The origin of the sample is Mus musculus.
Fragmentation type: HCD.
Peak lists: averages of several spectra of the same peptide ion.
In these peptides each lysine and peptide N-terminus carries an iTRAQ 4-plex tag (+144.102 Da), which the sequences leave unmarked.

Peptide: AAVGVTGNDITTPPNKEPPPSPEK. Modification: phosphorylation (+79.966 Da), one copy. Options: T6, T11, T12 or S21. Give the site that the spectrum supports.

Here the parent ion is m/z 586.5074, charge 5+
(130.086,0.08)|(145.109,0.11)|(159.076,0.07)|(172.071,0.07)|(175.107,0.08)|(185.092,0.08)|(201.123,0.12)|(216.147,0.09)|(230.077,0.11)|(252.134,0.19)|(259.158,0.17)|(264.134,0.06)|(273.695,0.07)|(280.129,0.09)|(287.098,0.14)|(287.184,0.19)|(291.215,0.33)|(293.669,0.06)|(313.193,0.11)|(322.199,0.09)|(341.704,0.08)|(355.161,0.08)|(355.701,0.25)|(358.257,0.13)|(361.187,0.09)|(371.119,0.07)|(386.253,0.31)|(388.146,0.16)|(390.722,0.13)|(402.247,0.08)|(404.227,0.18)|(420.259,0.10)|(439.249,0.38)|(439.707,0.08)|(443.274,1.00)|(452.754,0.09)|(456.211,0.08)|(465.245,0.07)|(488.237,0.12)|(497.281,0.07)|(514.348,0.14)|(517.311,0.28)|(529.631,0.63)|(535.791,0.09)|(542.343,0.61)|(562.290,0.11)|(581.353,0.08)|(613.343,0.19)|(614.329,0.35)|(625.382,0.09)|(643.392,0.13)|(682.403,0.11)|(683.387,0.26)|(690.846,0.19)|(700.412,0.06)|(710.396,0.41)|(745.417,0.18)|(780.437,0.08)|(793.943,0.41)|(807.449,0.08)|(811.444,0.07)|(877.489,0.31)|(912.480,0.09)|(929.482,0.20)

The answer is S21, corresponding to AAVGVTGNDITTPPNKEPPPS[Phospho]PEK. With the modification on S21 there is a fit to y6++ at 439.707, y7++ at 488.237 and y12+++ at 562.290; with it on T12 there is not. Fits S21, not T11: y6++ at 439.707, y7++ at 488.237 and y12+++ at 562.290. What is seen for y7++ at 488.237, b6+ at 643.392 and b9+ at 929.482 fits S21 and does not fit T6.

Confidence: almost certain, 99%
Annotated peaks: intact tag 145.109, internal TG 159.076, internal GN 172.071, internal VT 201.123, b1+ 216.147, internal ND 230.077, y3++ 259.158, internal GND 287.098, b2+ 287.184, y1+ 291.215, y4-H3PO4++ 293.669, a3+ 358.257, b3+ 386.253, internal TGND 388.146, y6-H3PO4++ 390.722, y2-H2O+ 402.247, y2+ 420.259, y7-H3PO4++ 439.249, y6++ 439.707, b4+ 443.274, y7++ 488.237, a5+ 514.348, y3+ 517.311, b5+ 542.343, y12+++ 562.290, internal PPNK 581.353, internal PNKE 613.343, b6-H2O+ 625.382, b6+ 643.392, b7-H2O+ 682.403, y5-H3PO4+ 683.387, b7+ 700.412, internal PPNKE 710.396, y11-H3PO4++ 745.417, y6-H3PO4+ 780.437, y12-H3PO4++ 793.943, internal PPNKEP 807.449, y7-H3PO4+ 877.489, b9+ 929.482